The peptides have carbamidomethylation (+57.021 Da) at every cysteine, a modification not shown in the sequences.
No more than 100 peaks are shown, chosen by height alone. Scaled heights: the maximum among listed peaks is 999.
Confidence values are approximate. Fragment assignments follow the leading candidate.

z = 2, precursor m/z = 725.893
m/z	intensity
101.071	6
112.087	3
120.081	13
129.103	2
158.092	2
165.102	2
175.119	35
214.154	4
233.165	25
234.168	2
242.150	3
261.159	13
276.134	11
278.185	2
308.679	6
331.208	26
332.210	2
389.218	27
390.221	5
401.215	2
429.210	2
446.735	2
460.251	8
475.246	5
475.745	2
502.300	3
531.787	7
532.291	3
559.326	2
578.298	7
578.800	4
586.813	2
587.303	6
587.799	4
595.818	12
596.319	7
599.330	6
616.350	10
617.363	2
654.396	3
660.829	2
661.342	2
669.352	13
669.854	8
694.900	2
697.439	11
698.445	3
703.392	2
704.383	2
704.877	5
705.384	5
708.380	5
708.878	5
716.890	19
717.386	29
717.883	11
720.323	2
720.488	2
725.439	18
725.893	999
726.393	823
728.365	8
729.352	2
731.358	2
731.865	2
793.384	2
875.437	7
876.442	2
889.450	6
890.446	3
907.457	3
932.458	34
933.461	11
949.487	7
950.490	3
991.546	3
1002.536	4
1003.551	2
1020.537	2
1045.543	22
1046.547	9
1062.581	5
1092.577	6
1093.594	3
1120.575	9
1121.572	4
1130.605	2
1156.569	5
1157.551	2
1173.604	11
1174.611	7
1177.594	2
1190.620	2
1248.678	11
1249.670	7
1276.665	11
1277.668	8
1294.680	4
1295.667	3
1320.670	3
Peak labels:
* 175.119 = y1
* 331.208 = y3
* 460.251 = y4
* 616.350 = y5
* 446.735 = y7²⁺
* 949.487 = y8
* 475.246 = y8²⁺
* 1062.581 = y9
* 531.787 = y9²⁺
* 1190.620 = y10
* 595.818 = y10²⁺
* 669.352 = y11²⁺
* 261.159 = b2
* 389.218 = b3
* 502.300 = b4
* 559.326 = b5
* 991.546 = b8
* 1120.575 = b9
* 1177.594 = b10
* 1276.665 = b11
* 158.092 = y1-NH3
* 599.330 = y5-NH3
* 728.365 = y6-NH3
* 875.437 = y7-NH3
* 932.458 = y8-NH3
* 1045.543 = y9-NH3
* 1173.604 = y10-NH3
* 586.813 = y10-H2O²⁺
* 587.303 = y10-NH3²⁺
* 1320.670 = y11-NH3
* 233.165 = a2
* 1092.577 = a9
* 1248.678 = a11
* 716.890 = parent-H2O²⁺
* 717.386 = parent-NH3²⁺
* 725.893 = parent²⁺
* 214.154 = int QL-CO
* 242.150 = int QL
* 276.134 = int FQ
* 101.071 = immonium Q
* 112.087 = immonium R-NH3
* 120.081 = immonium F
* 234.168 = a2 13C
* 332.210 = y3 13C
* 390.221 = b3 13C
* 475.745 = y8²⁺ 13C
* 532.291 = y9²⁺ 13C
* 596.319 = y10²⁺ 13C
* 669.854 = y11²⁺ 13C
* 717.883 = parent-NH3²⁺ 13C
* 726.393 = parent²⁺ 13C
* 876.442 = y7-NH3 13C
* 933.461 = y8-NH3 13C
* 950.490 = y8 13C
* 1046.547 = y9-NH3 13C
* 1121.572 = b9 13C
* 1174.611 = y10-NH3 13C
* 1277.668 = b11 13C
Candidates, best first:
* LFQLGFEREGVR (near certain, 99%)
Modified residues: none | Chemical formula: C66H103N19O18 | Calculated mass: 1449.7728 Da

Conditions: Experimental condition: run type: standard. Fragmentation method: HCD. Origin: chemical peptide synthesis.